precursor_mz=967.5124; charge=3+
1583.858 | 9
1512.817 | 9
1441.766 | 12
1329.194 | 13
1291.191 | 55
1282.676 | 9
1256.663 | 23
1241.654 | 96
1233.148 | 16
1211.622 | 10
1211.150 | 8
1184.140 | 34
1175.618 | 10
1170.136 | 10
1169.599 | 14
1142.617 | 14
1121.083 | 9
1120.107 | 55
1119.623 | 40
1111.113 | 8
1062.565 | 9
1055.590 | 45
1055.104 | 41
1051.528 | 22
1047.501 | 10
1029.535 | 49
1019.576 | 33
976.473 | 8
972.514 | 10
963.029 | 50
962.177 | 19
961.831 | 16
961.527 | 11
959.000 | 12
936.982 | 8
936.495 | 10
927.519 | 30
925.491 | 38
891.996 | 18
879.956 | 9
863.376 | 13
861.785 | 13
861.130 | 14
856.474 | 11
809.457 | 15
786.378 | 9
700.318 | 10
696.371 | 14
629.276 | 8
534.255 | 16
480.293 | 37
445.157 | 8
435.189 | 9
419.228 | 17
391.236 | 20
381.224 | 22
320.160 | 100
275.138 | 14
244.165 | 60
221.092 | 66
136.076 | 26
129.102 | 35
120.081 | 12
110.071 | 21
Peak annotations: 110.071 = H immonium, 129.102 = y1-H2O, 136.076 = Y immonium, 221.092 = b2, 244.165 = y2, 320.160 = b3, 381.224 = y3, 391.236 = a4, 419.228 = b4, 445.157 = int DEEA, 480.293 = y4, 534.255 = b5, 696.371 = y6, 809.457 = y7, 856.474 = y16++, 861.130 = y25+++, 863.376 = b8, 879.956 = b18++, 891.996 = y17++, 927.519 = y18++, 936.495 = b19++, 961.831 = prec-NH3+++, 963.029 = y19++, 972.514 = y8, 976.473 = b9, 1019.576 = y20++, 1029.535 = y9, 1047.501 = b10, 1055.104 = y21++, 1111.113 = y22-NH3++, 1119.623 = y22++, 1142.617 = y10, 1175.618 = y23-NH3++, 1184.140 = y23++, 1233.148 = y24-NH3++, 1241.654 = y24++, 1256.663 = y11, 1282.676 = y25-NH3++, 1291.191 = y25++, 1329.194 = b26++, 1441.766 = y13, 1512.817 = y14, 1583.858 = y15
Likeliest peptide: YGVVDEEALAAAKAAGKNIGYLTDVHPK, probability 99%
Modified residues: none | Calculated mass: 2899.5080 Da | Precursor error: +2.5 ppm | Backbone bonds with an ion: 23 of 27 | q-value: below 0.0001 | Order not shown by the fragments: Y1-G2, G16-K17, T23-D24, P27-K28

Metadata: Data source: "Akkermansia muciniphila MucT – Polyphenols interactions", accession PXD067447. Sample source (organism): Akkermansia muciniphila ATCC BAA-835. Sample conditions: strain: MucT (ATCC BAA-835); material: cells; medium: basal medium; treatment: vehicle control; time: 21 h. The enzyme used for digestion was trypsin. Spectra from Orbitrap Exploris 480, fragmentation method HCD.